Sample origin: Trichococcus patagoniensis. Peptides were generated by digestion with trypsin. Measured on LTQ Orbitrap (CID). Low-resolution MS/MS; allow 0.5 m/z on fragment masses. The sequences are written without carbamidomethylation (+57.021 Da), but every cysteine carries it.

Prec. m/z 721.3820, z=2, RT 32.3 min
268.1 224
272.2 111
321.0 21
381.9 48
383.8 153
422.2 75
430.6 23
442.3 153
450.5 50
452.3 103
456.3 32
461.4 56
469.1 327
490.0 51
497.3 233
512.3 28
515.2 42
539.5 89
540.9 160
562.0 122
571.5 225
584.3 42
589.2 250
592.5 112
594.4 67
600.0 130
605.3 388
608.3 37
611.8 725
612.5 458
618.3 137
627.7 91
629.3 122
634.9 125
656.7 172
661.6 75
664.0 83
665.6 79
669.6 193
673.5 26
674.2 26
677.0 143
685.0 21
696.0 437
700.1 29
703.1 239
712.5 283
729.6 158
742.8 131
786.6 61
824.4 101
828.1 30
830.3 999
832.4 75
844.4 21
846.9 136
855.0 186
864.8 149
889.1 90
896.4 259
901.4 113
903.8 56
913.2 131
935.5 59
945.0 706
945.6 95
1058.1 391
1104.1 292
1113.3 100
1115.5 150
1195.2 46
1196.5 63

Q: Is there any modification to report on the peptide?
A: Nope.

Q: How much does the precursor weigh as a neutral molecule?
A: Result 1440.749 Da; calc: (m/z − 1.00728) × 2.

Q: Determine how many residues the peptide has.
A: The peptide has 14 residues.

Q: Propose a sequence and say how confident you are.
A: LAAAGIDPDQIMAR
Chance of being right: 99%
Next best: none found

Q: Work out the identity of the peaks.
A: 490.0 y4; 618.3 y5; 830.3 y7; 945.0 y8; 1058.1 y9; 1115.5 y10; 629.3 y12^2; 383.8 b5; 497.3 b6; 611.8 b7; 824.4 b9; 1196.5 b12; 600.0 y5-H2O; 469.1 a6

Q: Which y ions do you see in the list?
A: y4, y5, y7, y8, y9, y10 and y12.

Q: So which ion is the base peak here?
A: What appears at m/z 830.3 is y7, namely the last 7 residues (PDQIMAR), charge 1+.

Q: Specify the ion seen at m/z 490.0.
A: m/z 490.0, ion y4, the last 4 residues (IMAR), charge 1+.